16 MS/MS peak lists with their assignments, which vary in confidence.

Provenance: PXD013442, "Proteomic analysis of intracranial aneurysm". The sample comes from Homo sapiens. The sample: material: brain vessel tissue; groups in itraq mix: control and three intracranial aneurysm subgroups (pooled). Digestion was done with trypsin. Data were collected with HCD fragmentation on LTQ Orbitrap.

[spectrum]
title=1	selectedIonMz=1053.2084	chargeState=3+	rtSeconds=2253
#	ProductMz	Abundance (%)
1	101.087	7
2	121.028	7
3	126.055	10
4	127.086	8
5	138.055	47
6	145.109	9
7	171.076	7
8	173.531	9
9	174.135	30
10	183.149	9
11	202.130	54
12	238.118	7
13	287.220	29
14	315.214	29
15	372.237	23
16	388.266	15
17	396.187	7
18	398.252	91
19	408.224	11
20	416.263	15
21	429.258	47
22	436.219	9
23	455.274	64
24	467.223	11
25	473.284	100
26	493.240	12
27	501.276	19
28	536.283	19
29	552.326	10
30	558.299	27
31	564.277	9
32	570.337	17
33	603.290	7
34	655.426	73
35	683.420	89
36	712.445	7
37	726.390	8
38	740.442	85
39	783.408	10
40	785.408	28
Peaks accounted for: 501.276 y5+ | 558.299 y6+ | 726.390 y8+ | 783.408 y9+ | 785.408 y16++ | 202.130 b1+ | 315.214 b2+ | 416.263 b3+ | 473.284 b4+ | 570.337 b5+ | 683.420 b6+ | 740.442 b7+ | 398.252 b3-H2O+ | 455.274 b4-H2O+ | 552.326 b5-H2O+ | 174.135 a1+ | 287.220 a2+ | 388.266 a3+ | 655.426 a6+ | 712.445 a7+ | 171.076 int. P[Oxidation]G | 396.187 int. P[Oxidation]GPAG | 436.219 int. PP[Oxidation]GPA | 467.223 int. P[Oxidation]GPAGA | 493.240 int. PP[Oxidation]GPAG | 145.109 tag ion
Best match: [iTRAQ4plex]-GLTGPIGPP[Oxidation]GPAGAP[Oxidation]GDK[iTRAQ4plex]GESGPSGPAGPTGAR (30%)

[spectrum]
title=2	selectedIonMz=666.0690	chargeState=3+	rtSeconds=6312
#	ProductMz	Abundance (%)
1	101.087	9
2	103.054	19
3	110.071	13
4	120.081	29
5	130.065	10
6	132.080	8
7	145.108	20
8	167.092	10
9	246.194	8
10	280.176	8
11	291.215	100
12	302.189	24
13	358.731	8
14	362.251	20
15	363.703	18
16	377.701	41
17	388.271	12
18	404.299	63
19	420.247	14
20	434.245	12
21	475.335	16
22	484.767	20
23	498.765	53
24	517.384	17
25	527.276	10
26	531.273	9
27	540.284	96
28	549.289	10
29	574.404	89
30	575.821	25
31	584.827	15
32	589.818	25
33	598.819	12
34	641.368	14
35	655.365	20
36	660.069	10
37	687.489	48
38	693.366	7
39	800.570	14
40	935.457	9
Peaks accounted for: 291.215 y1+ | 404.299 y2+ | 517.384 y3+ | 574.404 y4+ | 687.489 y5+ | 800.570 y6+ | 377.701 b6++ | 434.245 b7++ | 498.765 b8++ | 549.289 b9++ | 598.819 b10++ | 655.365 b11++ | 540.284 b9-H2O++ | 589.818 b10-H2O++ | 388.271 a3+ | 660.069 precursor-H2O+++ | 110.071 immonium H | 145.108 tag ion
Best match: [iTRAQ4plex]-SALSGH[Carbamidomethyl]LETVILGLLK[iTRAQ4plex] (70%)

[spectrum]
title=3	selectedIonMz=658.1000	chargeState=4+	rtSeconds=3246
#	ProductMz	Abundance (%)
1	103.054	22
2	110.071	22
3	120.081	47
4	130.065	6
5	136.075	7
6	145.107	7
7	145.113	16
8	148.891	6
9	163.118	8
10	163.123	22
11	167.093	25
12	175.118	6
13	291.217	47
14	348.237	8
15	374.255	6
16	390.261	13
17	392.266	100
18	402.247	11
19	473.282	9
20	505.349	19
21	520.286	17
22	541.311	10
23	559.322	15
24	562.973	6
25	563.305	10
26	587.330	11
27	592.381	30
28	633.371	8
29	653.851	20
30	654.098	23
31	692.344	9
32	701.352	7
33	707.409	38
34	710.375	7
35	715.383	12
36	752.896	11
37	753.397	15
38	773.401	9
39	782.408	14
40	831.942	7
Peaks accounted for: 175.118 y1+ | 402.247 y3+ | 473.282 y4+ | 587.330 y5+ | 715.383 y6+ | 752.896 y12++ | 520.286 b3+ | 633.371 b4+ | 563.305 b8++ | 562.973 b12+++ | 653.851 precursor-NH3++++ | 110.071 immonium H | 120.081 immonium F | 145.107 tag ion | 654.098 precursor-NH3++++ isotope | 753.397 y12++ isotope
Best match: [iTRAQ4plex]-VEFLLNAH[Carbamidomethyl]SSK[iTRAQ4plex]DEVQNAVQR (35%)

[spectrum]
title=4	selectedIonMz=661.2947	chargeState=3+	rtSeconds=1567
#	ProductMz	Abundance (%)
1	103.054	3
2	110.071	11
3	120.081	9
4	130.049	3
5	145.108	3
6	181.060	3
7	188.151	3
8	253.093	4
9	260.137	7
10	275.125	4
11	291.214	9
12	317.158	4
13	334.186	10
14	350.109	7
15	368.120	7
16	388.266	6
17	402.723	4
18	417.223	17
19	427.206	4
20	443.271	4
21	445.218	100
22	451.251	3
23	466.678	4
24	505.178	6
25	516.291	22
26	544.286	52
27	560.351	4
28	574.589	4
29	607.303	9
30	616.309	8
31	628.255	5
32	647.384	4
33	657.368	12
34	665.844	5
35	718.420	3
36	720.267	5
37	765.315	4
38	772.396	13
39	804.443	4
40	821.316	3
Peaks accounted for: 628.255 y5+ | 765.315 y6+ | 260.137 b1+ | 317.158 b2+ | 445.218 b3+ | 544.286 b4+ | 657.368 b5+ | 772.396 b6+ | 130.049 y1-H2O+ | 427.206 b3-H2O+ | 417.223 a3+ | 516.291 a4+ | 253.093 int. HD | 275.125 int. HH | 368.120 int. HDD | 505.178 int. HHDD | 110.071 immonium H | 145.108 tag ion
Best match: [iTRAQ4plex]-DGQVIN[Deamidated]ETSQHHDDLE (98%)

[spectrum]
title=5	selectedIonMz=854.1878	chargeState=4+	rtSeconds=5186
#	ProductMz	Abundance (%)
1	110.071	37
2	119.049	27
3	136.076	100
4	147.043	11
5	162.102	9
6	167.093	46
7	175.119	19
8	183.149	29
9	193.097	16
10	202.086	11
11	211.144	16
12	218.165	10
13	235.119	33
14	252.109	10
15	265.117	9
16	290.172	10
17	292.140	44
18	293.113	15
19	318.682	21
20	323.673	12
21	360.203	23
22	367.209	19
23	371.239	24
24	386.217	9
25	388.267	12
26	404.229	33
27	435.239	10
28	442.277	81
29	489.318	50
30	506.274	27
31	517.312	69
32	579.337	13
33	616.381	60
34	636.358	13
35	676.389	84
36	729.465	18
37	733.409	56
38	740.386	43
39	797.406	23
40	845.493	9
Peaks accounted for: 175.119 y1+ | 435.239 y3+ | 506.274 y4+ | 740.386 y6+ | 404.229 b3+ | 517.312 b4+ | 616.381 b5+ | 729.465 b6+ | 371.239 y3-CH4SO+ | 442.277 y4-CH4SO+ | 579.337 y5-CH4SO+ | 676.389 y6-CH4SO+ | 386.217 b3-H2O+ | 218.165 a1+ | 489.318 a4+ | 110.071 immonium H | 136.076 immonium Y
Best match: [iTRAQ4plex]-TTGIVLDSGDGVTH[Carbamidomethyl]NVPIYEGYALPHAIM[Oxidation]R (20%); or [iTRAQ4plex]-TTGIVLDSGDGVTHNVPIYE[Carbamidomethyl]GYALPHAIM[Oxidation]R (5%)

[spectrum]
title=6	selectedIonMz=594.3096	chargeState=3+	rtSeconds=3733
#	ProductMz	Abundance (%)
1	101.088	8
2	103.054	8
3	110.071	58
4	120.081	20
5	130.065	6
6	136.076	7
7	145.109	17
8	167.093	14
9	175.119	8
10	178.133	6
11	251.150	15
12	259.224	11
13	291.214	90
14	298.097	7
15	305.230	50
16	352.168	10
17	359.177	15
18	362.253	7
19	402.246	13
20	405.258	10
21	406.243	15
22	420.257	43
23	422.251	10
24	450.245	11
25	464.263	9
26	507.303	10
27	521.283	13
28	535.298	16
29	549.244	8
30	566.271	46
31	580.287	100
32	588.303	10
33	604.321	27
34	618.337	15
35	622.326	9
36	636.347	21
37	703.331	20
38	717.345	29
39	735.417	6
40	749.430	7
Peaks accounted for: none made
Best match: unknown

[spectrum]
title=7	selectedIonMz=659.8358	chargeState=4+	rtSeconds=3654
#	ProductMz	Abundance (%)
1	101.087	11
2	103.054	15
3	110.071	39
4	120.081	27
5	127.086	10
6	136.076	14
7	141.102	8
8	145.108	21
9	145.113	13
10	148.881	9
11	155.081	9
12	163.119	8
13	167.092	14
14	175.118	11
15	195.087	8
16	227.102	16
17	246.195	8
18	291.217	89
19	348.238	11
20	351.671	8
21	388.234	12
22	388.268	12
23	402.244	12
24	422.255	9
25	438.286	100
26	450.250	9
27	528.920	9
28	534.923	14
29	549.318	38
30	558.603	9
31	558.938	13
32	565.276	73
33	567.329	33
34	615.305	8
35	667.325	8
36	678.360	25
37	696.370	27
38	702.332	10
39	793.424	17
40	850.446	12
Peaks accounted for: 291.217 y1+ | 438.286 y2+ | 567.329 y3+ | 696.370 y4+ | 793.424 y5+ | 850.446 y6+ | 450.250 b3+ | 565.276 b4+ | 702.332 b5+ | 351.671 b5++ | 534.923 b12+++ | 558.603 b13+++ | 615.305 b15+++ | 549.318 y3-H2O+ | 678.360 y4-H2O+ | 667.325 b9-H2O++ | 422.255 a3+ | 127.086 int. GP-CO | 155.081 int. GP | 167.092 int. HG-CO | 195.087 int. HG | 227.102 int. PE | 388.234 int. DK[iTRAQ4plex] | 110.071 immonium H | 120.081 immonium F | 558.938 b13+++ isotope
Best match: [iTRAQ4plex]-ASFN[Deamidated]HFDK[iTRAQ4plex]DHGGALGPEEFK[iTRAQ4plex] (98%)

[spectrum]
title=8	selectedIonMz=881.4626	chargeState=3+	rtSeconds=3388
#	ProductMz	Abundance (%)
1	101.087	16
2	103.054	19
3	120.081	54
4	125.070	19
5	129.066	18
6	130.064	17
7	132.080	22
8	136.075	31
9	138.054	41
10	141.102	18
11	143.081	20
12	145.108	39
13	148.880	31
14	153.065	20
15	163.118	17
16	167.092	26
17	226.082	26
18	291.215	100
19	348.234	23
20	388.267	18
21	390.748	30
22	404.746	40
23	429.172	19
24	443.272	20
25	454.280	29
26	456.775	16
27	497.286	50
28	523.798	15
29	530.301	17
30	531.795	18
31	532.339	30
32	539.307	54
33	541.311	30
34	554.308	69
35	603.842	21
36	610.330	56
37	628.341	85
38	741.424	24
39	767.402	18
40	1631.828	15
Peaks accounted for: 610.330 y6+ | 532.339 b2+ | 404.746 b4++ | 497.286 b6++ | 554.308 b7++ | 603.842 b8++ | 136.075 immonium Y | 145.108 tag ion
Best match: [iTRAQ4plex]-K[iTRAQ4plex]DLYANNVLSGGTTM[Oxidation]YPGIAD[Dehydrated]R (20%); or [iTRAQ4plex]-K[iTRAQ4plex]DLYANNVLS[Dehydrated]GGTTM[Oxidation]YPGIADR (10%)

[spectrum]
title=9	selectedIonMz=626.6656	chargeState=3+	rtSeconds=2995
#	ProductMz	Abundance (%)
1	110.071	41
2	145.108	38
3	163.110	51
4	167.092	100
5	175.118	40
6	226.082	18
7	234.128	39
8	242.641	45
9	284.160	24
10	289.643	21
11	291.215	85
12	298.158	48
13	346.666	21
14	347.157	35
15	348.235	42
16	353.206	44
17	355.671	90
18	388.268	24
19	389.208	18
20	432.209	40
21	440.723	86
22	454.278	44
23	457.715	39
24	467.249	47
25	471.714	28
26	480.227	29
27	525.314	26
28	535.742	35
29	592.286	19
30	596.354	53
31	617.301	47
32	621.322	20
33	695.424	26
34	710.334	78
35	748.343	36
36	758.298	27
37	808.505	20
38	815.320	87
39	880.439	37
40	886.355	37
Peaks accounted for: 291.215 y1+ | 454.278 y2+ | 525.314 y3+ | 596.354 y4+ | 695.424 y5+ | 808.505 y6+ | 617.301 b4+ | 748.343 b5+ | 471.714 b6++ | 535.742 b7++ | 592.286 b8++ | 110.071 immonium H | 145.108 tag ion
Best match: [iTRAQ4plex]-TNEQMH[Carbamidomethyl]QLVAAYK[iTRAQ4plex] (75%)

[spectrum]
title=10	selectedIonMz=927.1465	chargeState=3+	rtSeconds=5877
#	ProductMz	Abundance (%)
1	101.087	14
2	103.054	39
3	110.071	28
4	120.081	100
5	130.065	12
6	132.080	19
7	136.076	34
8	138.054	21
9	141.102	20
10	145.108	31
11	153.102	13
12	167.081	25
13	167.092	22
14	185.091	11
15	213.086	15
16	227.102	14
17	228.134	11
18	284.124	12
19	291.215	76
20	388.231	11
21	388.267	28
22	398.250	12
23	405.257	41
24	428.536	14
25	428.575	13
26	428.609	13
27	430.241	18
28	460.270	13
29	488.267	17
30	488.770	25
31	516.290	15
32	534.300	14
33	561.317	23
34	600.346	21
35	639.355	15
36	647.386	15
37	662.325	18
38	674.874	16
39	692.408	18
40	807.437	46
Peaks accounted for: 291.215 y1+ | 405.257 y2+ | 534.300 y3+ | 647.386 y4+ | 692.408 b5+ | 807.437 b6+ | 388.231 y2-NH3+ | 516.290 y3-H2O+ | 398.250 b3-H2O+ | 561.317 b4-H2O+ | 388.267 a3+ | 136.076 immonium Y | 145.108 tag ion
Best match: [iTRAQ4plex]-LASYLDK[Glutaryl]VQALEEANNDLENK[iTRAQ4plex] (40%)

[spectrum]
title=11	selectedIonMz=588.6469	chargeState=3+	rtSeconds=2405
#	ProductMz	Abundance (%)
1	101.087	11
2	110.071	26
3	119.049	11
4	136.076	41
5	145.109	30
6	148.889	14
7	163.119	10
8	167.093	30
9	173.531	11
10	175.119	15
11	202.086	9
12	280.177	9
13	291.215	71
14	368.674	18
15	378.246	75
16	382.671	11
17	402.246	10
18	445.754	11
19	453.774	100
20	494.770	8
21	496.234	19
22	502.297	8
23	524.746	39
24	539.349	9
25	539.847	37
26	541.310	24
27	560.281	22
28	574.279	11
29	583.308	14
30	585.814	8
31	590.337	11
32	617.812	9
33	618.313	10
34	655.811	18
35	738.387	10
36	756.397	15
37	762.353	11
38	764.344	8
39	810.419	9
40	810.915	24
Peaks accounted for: 291.215 y1+ | 762.353 b5+ | 136.076 immonium Y | 145.109 tag ion
Best match: [iTRAQ4plex]-SQYE[Dehydrated]QLAEQNRK[iTRAQ4plex] (20%); or [iTRAQ4plex]-S[Dehydrated]QYEQLAEQNRK[iTRAQ4plex] (10%)

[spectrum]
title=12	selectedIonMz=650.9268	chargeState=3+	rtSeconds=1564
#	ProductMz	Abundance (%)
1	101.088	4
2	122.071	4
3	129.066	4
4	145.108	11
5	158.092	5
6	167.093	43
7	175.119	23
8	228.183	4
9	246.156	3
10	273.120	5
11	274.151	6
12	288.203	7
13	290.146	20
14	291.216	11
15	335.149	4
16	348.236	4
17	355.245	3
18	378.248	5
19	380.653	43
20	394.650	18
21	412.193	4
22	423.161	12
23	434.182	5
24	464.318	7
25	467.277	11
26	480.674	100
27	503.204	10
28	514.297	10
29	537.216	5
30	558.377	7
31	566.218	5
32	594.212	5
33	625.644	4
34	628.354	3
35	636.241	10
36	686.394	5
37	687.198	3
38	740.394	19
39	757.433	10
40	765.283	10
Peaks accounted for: 175.119 y1+ | 290.146 y2+ | 636.241 y5+ | 765.283 y6+ | 274.151 b1+ | 434.182 b2+ | 594.212 b3+ | 394.650 b4++ | 423.161 b5++ | 480.674 b6++ | 537.216 b7++ | 158.092 y1-NH3+ | 273.120 y2-NH3+ | 246.156 a1+ | 566.218 a3+ | 145.108 tag ion
Best match: [iTRAQ4plex]-EC[Carbamidomethyl]C[Carbamidomethyl]H[Carbamidomethyl]GDLLEC[Carbamidomethyl]ADDR (40%)

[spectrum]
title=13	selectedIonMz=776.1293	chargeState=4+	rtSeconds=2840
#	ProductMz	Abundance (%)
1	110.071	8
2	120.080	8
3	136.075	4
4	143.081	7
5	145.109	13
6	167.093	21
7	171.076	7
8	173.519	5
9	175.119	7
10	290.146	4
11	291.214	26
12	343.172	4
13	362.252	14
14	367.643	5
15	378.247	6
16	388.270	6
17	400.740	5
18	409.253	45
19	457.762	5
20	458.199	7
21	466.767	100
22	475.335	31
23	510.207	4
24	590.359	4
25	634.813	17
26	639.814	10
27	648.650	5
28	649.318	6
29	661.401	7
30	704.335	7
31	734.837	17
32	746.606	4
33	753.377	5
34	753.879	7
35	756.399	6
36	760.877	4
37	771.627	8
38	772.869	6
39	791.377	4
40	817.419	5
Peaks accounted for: 291.214 y1+ | 362.252 y2+ | 475.335 y3+ | 590.359 y4+ | 661.401 y5+ | 409.253 y6++ | 466.767 y7++ | 639.814 y10++ | 704.335 y11++ | 760.877 y12++ | 817.419 y13++ | 734.837 b9++ | 791.377 b10++ | 400.740 y6-NH3++ | 457.762 y7-H2O++ | 771.627 precursor-H2O++++ | 343.172 int. DRA | 458.199 int. ADDR | 110.071 immonium H | 145.109 tag ion
Best match: [iTRAQ4plex]-VH[Carbamidomethyl]K[iTRAQ4plex]EC[Carbamidomethyl]C[Carbamidomethyl]HGDLLEC[Carbamidomethyl]ADDRADLAK[iTRAQ4plex] (30%); or [iTRAQ4plex]-VHK[iTRAQ4plex]EC[Carbamidomethyl]C[Carbamidomethyl]H[Carbamidomethyl]GDLLEC[Carbamidomethyl]ADDRADLAK[iTRAQ4plex] (30%); or [iTRAQ4plex]-VHK[iTRAQ4plex]E[Carbamidomethyl]C[Carbamidomethyl]C[Carbamidomethyl]HGDLLEC[Carbamidomethyl]ADDRADLAK[iTRAQ4plex] (10%)

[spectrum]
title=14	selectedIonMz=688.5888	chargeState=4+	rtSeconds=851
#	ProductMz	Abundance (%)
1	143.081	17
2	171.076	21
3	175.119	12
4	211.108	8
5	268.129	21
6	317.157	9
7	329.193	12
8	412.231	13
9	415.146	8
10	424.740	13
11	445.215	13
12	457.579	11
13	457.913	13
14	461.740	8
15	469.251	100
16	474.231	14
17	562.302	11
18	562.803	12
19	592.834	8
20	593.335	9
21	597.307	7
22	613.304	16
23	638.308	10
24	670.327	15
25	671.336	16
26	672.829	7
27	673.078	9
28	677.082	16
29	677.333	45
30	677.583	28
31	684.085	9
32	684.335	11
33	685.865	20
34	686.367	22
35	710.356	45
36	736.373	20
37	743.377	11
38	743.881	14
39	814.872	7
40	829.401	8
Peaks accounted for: 175.119 y1+ | 329.193 y3+ | 829.401 y8+ | 317.157 b2+ | 445.215 b4+ | 613.304 b6+ | 670.327 b7+ | 671.336 b7+ isotope
Best match: [iTRAQ4plex]-GDAGPAGPK[iTRAQ4plex]GEPGSPGENGAP[Oxidation]GQMGPR picked at isotope +2 (65%); or [iTRAQ4plex]-GDAGPAGPK[iTRAQ4plex]GEPGSPGENGAPGQM[Oxidation]GPR picked at isotope +2 (10%); or [iTRAQ4plex]-GDAGPAGPK[iTRAQ4plex]GEPGSP[Oxidation]GENGAPGQMGPR picked at isotope +2 (5%); or [iTRAQ4plex]-GDAGPAGPK[iTRAQ4plex]GEP[Oxidation]GSPGENGAPGQMGPR picked at isotope +2 (5%)

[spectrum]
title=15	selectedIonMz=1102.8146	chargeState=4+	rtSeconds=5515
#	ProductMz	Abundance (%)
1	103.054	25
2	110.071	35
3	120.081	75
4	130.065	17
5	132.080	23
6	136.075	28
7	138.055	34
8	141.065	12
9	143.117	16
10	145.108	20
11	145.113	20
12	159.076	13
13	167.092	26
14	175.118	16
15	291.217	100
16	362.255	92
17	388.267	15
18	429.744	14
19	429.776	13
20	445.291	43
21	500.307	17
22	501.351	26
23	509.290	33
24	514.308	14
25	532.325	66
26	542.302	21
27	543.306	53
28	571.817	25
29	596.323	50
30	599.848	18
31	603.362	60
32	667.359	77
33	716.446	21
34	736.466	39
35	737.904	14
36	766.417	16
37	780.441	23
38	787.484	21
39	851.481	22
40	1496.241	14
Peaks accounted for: 291.217 y1+ | 362.255 y2+ | 509.290 y3+ | 596.323 y4+ | 667.359 y5+ | 780.441 y6+ | 851.481 y7+ | 736.466 b4+ | 543.306 b7++ | 599.848 b8++ | 737.904 b10++ | 445.291 y3-CH4SO+ | 532.325 y4-CH4SO+ | 603.362 y5-CH4SO+ | 716.446 y6-CH4SO+ | 787.484 y7-CH4SO+ | 141.065 int. AS-H2O | 159.076 int. AS | 110.071 immonium H | 120.081 immonium F | 136.075 immonium Y
Best match: [iTRAQ4plex]-YGVK[iTRAQ4plex]PHDIFEANDLFENTNH[Carbamidomethyl]TQVQSTLLALASM[Oxidation]AK[iTRAQ4plex] (20%); or [iTRAQ4plex]-YGVK[iTRAQ4plex]PHDIFE[Carbamidomethyl]ANDLFENTNHTQVQSTLLALASM[Oxidation]AK[iTRAQ4plex] (5%); or [iTRAQ4plex]-YGVK[iTRAQ4plex]PHDIFEANDLFE[Carbamidomethyl]NTNHTQVQSTLLALASM[Oxidation]AK[iTRAQ4plex] (5%)

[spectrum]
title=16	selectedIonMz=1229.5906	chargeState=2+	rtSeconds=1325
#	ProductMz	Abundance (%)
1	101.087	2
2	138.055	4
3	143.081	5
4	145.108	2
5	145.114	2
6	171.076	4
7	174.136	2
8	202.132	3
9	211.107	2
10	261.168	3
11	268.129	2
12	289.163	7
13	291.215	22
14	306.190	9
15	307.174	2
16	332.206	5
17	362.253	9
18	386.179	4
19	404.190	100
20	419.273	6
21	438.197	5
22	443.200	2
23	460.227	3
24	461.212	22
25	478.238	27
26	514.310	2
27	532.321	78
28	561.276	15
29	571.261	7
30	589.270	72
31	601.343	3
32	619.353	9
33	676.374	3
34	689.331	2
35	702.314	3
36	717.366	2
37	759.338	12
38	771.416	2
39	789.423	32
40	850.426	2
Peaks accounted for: 291.215 y1+ | 362.253 y2+ | 419.273 y3+ | 532.321 y4+ | 619.353 y5+ | 676.374 y6+ | 789.423 y7+ | 850.426 y17++ | 202.132 b1+ | 289.163 b2+ | 404.190 b3+ | 461.212 b4+ | 589.270 b5+ | 702.314 b6+ | 759.338 b7+ | 514.310 y4-H2O+ | 601.343 y5-H2O+ | 771.416 y7-H2O+ | 386.179 b3-H2O+ | 443.200 b4-H2O+ | 571.261 b5-H2O+ | 174.136 a1+ | 261.168 a2+ | 561.276 a5+ | 143.081 int. P[Oxidation]G-CO | 171.076 int. P[Oxidation]G | 211.107 int. PP[Oxidation] | 268.129 int. P[Oxidation]GP | 438.197 int. P[Oxidation]GPP[Oxidation]G | 145.108 tag ion
Best match: [iTRAQ4plex]-GSDGQP[Oxidation]GPP[Oxidation]GPP[Oxidation]GTAGFP[Oxidation]GSP[Oxidation]GAK[iTRAQ4plex] (60%)